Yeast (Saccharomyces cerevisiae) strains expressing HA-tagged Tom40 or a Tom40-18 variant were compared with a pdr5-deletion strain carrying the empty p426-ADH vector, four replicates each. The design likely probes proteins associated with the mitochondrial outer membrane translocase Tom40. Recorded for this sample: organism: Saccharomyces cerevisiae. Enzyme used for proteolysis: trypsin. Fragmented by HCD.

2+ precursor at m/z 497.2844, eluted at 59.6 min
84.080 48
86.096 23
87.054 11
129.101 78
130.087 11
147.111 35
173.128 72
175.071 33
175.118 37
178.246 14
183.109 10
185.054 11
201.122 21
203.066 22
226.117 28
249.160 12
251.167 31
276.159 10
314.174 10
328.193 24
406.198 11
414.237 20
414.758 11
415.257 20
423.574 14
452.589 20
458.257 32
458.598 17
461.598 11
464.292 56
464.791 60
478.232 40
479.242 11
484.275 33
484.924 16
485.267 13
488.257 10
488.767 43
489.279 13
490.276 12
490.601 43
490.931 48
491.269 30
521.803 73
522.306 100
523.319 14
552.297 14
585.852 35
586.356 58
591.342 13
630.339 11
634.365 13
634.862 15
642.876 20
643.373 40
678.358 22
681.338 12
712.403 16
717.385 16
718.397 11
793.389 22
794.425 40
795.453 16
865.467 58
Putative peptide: KALEYLEK (90%)
Modified residues: none | Chemical formula: C46H76N10O14 | Cleavages seen: 6 of 7 | Measured neutral mass: 992.554 Da | Order taken from the database: Y5-L6
Fragment annotation:
| m/z | ion |
|---|---|
| 84.08 | imm. K-NH3 |
| 86.10 | imm. L/I |
| 129.10 | y1-H2O |
| 130.09 | y1-NH3 |
| 147.11 | y1 |
| 183.11 | b2-NH3 |
| 276.16 | y2 |
| 488.77 | prec-NH3²⁺ |
| 552.30 | y4 |
| 681.34 | y5 |
| 718.40 | b6 |
| 794.43 | y6 |
| 865.47 | y7 |